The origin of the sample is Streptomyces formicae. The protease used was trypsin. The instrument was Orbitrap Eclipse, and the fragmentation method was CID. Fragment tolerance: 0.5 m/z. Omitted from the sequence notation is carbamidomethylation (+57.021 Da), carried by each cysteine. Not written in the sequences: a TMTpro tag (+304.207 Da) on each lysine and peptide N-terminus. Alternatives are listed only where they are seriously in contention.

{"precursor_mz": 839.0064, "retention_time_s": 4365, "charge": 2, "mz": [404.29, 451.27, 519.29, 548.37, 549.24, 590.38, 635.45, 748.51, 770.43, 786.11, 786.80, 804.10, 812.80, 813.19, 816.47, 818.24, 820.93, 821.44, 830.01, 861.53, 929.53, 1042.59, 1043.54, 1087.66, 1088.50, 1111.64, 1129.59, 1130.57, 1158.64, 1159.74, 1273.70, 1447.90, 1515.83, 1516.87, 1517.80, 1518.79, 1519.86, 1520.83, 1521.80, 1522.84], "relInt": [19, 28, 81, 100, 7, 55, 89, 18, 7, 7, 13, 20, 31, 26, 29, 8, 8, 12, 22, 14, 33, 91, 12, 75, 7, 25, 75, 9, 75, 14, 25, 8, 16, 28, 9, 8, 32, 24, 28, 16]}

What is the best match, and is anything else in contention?
VDAPELISPK, 99%

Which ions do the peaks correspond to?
{"b1": 404.29, "y1": 451.27, "b2": 519.29, "y2": 548.37, "y2+i": 549.24, "b3": 590.38, "y3": 635.45, "y4": 748.51, "b5": 816.47, "p-H2O^2": 830.01, "y5": 861.53, "b6": 929.53, "b7": 1042.59, "b7+i": 1043.54, "y7": 1087.66, "y7+i": 1088.50, "b8-H2O": 1111.64, "b8": 1129.59, "b8+i": 1130.57, "y8": 1158.64, "y8+i": 1159.74, "y9": 1273.70}

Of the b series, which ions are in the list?
b1, b2, b3, b5, b6, b7 and b8.

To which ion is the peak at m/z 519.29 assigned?
The m/z 519.29 peak is b2, meaning the first 2 residues (VD), charge 1+.